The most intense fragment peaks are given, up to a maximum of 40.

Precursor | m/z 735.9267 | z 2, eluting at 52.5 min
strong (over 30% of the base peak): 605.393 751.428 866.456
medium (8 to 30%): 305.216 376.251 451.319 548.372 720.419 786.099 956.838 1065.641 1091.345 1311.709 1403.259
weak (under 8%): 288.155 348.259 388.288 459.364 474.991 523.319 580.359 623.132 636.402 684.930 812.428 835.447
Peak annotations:
451.319 y1+
548.372 y2+
605.393 y3+
720.419 y4+
835.447 y5+
376.251 b1+
523.319 b2+
636.402 b3+
751.428 b4+
866.456 b5+
348.259 a1+
305.216 tag ion
Hits:
1. [+304.2071]-AFLDN[+0.9840]GPK[+304.2071] - 99%
Mods: a TMTpro tag on the N-terminus, deamidation on N5 and a TMTpro tag on K8; Monoisotopic mass: 1469.8375 Da; Share of listed intensity explained: 74%; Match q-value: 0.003; Source protein: Eukaryotic translation initiation factor 4 gamma 2 (EIF4G2, P78344); Protein's organism: Homo sapiens; Measured neutral mass: 1469.839 Da

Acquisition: The analysed material came from Homo sapiens. Conditions of this sample: run type: fraction series; extract: whole proteome (no phospho-enrichment); tmt channels: vehicle (DMSO) or ALK inhibitor (AL1), monoculture or coculture with fibroblasts, 4 replicates each; fraction: 15. Proteolysis was carried out with trypsin. Spectra were acquired on Q Exactive.